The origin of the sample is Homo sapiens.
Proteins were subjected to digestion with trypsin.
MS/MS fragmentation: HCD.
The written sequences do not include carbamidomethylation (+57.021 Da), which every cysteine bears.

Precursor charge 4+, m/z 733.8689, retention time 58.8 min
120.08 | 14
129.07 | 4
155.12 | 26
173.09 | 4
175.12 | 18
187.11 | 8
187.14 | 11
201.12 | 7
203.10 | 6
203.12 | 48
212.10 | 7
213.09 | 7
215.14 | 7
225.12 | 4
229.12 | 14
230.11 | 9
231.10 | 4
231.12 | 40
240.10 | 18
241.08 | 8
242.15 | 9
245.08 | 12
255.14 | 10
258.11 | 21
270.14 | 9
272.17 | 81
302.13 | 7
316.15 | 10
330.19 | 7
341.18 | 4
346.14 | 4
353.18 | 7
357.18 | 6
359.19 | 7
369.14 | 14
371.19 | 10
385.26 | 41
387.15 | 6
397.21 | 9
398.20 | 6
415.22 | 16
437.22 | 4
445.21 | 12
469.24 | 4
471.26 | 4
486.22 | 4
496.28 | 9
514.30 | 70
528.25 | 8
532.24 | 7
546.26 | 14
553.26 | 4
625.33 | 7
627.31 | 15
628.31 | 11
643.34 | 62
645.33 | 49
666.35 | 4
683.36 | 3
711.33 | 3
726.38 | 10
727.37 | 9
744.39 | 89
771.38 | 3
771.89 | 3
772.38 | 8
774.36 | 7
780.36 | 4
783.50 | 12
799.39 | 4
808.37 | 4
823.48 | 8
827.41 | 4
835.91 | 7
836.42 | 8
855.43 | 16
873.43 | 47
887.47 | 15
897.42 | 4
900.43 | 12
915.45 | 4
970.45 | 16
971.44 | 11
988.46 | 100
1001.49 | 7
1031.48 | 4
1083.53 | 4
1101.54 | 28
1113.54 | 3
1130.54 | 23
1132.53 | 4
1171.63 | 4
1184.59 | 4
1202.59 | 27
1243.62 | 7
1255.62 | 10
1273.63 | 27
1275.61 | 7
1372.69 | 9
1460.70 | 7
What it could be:
1. VMVDSLVEQEIQTSVATLDETEELPR as its M+1 isotope	strong, 90%
PTMs: none; Molecular formula: C124H207N31O48S; Cleavages seen: 21 of 25; Species: Homo sapiens; Neutral mass: 2931.446 Da (M+1 peak)
Labelled peaks: 175.12 y1 +R | 272.17 y2 +P | 385.26 y3 +L | 514.30 y4 +E | 643.34 y5 +E | 437.22 y7^2+ +ET | 988.46 y8 +D | 1101.54 y9 +L | 1202.59 y10 +T | 1273.63 y11 +A | 1372.69 y12 +V | 231.12 b2 +VM | 330.19 b3 +V | 445.21 b4 +D | 532.24 b5 +S | 645.33 b6 +L | 744.39 b7 +V | 873.43 b8 +E | 1001.49 b9 +Q | 1130.54 b10 +E | 1243.62 b11 +I | 255.14 y2-NH3 | 625.33 y5-H2O | 727.37 y6-NH3 | 970.45 y8-H2O | 486.22 y8-NH3^2+ | 1083.53 y9-H2O | 1184.59 y10-H2O | 1255.62 y11-H2O | 628.31 y11-H2O^2+ | 771.89 y14-H2O^2+ | 772.38 y14-NH3^2+ | 835.91 y15-H2O^2+ | 627.31 b6-H2O | 726.38 b7-H2O | 855.43 b8-H2O | 203.12 a2 | 173.09 int AT | 187.11 int SV | 187.14 int TL-CO | 201.12 int SL | 203.10 int ET-CO | 212.10 int QT-H2O | 213.09 int ET-H2O | 215.14 int TL | 229.12 int VE | 230.11 int QT | 231.10 int ET | 240.10 int EQ-H2O | 242.15 int IQ | 245.08 int DE | 258.11 int EQ | 302.13 int VDS | 316.15 int DSL | 346.14 int MVD | 353.18 int QEI-H2O | 357.18 int VEQ | 359.19 int TSVA | 369.14 int EQE-H2O | 371.19 int QEI | 387.15 int EQE | 415.22 int VDSL | 836.42 y15-H2O^2+ isotope